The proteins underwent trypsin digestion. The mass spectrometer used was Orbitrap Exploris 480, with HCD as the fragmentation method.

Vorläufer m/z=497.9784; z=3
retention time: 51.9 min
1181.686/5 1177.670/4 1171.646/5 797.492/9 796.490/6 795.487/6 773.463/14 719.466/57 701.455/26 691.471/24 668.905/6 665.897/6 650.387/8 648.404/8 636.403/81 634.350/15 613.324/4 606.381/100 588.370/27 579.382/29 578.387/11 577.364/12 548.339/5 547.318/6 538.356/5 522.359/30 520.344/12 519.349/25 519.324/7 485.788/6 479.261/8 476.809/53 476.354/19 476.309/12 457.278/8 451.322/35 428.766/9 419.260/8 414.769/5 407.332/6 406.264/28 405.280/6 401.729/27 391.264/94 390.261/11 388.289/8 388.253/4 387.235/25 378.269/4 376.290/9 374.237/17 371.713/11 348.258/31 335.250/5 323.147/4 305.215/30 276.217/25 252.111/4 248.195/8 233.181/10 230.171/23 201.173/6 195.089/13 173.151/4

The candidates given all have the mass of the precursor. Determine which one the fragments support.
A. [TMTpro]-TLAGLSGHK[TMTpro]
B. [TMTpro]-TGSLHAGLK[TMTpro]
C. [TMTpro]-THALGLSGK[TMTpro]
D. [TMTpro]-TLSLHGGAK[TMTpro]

The answer is [TMTpro]-TLSLHGGAK[TMTpro], option D.

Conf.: confident
Explained peaks: 451.322 -> y1; 522.359 -> y2; 579.382 -> y3; 636.403 -> y4; 773.463 -> y5; 387.235 -> y5++; 406.264 -> b1; 519.349 -> b2; 606.381 -> b3; 719.466 -> b4; 428.766 -> b5++; 457.278 -> b6++; 485.788 -> b7++; 588.370 -> b3-H2O; 701.455 -> b4-H2O; 378.269 -> a1; 578.387 -> a3; 691.471 -> a4; 195.089 -> internal-HG; 252.111 -> internal-HGG; 323.147 -> internal-HGGA; 305.215 -> cleaved tag